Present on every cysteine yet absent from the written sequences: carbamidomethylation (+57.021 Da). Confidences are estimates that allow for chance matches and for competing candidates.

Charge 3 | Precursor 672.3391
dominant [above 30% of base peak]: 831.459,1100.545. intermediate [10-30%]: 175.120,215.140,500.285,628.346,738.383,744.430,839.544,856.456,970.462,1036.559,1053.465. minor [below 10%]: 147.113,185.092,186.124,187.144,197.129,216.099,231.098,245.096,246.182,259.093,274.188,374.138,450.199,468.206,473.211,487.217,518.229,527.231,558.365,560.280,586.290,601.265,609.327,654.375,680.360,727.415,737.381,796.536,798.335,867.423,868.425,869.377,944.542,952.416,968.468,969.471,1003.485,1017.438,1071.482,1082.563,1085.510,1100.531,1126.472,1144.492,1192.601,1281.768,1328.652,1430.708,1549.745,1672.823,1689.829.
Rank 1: NTASHTGEATTLSADAAAVVK [0.90]
PTMs: none
Elemental formula: C83H139N25O33
Calculated monoisotopic mass: 2013.9967 Da
Explained intensity: 20%
Backbone bonds with an ion: 9 of 20
Organism: Enterobacter cloacae
Measured neutral mass: 2013.995 Da
Order not shown by the fragments: N1-T2, A3-E8, A14-D15, A16-V19
Fragment annotation: 147.113 (y1) | 216.099 (b2) | 246.182 (y2) | 527.231 (b11-H2O++) | 558.365 (y6) | 744.430 (y8) | 798.335 (b8) | 831.459 (y9) | 869.377 (b9) | 944.542 (y10) | 952.416 (b10-H2O) | 1053.465 (b11-H2O) | 1071.482 (b11)

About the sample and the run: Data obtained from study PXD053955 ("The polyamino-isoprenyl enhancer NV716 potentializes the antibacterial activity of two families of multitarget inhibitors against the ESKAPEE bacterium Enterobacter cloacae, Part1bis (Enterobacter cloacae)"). Sample from Enterobacter cloacae. Recorded for this sample: strain: ATCC 23355; material: cell lysate; extract: streptavidin enrichment of click-labelled proteins. The digestion used trypsin. Tandem mass spectra were obtained on Q Exactive Plus. Fragments with a clear isotope pattern were recalculated as singly charged ions.